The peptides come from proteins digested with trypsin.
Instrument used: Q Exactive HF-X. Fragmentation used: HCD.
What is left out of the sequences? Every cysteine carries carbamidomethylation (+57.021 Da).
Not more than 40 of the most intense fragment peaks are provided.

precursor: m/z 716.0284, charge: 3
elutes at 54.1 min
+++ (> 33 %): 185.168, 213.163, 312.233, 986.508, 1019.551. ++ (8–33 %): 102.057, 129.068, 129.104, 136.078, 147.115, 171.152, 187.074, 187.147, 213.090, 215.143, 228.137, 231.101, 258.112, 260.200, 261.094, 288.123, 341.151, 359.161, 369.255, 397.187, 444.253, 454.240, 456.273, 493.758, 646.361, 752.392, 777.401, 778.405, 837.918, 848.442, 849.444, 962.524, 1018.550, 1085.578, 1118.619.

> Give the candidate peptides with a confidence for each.
AGETLMEESIVPHSFEELK
Posterior probability: 99%
Not ruled out: nothing close

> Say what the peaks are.
102.057: immonium E, 129.068: b2, 129.104: y1-H2O, 147.115: y1, 258.112: b3, 260.200: y2, 288.123: internal-GET, 341.151: b4-H2O, 359.161: b4, 454.240: b5-H2O, 493.758: y8++, 752.392: y6, 837.918: y14++, 986.508: y8, 1085.578: y9
Probable second peptide in the scan: VLVVGLAMSGVNAAK (2+), giving 213.163: b2, 312.233: b3, 646.361: y7, 777.401: y8, 848.442: y9, 1018.550: y11